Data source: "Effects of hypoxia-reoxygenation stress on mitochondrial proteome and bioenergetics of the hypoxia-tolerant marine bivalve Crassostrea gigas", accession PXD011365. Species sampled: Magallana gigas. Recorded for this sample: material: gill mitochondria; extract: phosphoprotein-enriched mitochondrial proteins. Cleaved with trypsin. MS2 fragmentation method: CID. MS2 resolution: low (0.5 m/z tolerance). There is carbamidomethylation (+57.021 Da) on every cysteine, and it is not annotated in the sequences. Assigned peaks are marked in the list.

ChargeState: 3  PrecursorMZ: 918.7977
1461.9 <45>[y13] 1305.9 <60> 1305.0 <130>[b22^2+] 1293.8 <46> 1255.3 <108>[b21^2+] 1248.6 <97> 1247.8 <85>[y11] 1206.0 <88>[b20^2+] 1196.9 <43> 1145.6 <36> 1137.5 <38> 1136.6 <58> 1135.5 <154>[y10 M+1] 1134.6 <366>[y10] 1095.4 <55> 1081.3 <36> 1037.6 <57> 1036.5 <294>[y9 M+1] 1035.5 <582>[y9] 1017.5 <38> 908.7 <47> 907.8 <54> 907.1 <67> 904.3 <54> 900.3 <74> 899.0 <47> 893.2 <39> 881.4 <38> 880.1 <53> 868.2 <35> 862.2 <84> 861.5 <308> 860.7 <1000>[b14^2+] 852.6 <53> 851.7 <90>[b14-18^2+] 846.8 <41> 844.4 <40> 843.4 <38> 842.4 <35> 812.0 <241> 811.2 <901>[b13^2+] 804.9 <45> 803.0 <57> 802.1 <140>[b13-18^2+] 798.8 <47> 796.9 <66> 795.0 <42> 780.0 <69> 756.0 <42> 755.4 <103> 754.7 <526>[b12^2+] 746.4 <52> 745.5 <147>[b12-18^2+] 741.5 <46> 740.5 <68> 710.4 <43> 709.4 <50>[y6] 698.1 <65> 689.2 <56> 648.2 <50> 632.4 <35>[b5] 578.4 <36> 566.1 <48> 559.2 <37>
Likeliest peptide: CKD[Methyl]DVFTHLYTLIVNPDNSYVVK - tentative; or CKDD[Methyl]VFTHLYTLIVNPDNSYVVK - tentative; or CK[Methyl]DDVFTHLYTLIVNPDNSYVVK - speculative
Precursor neutral mass: 2753.371 Da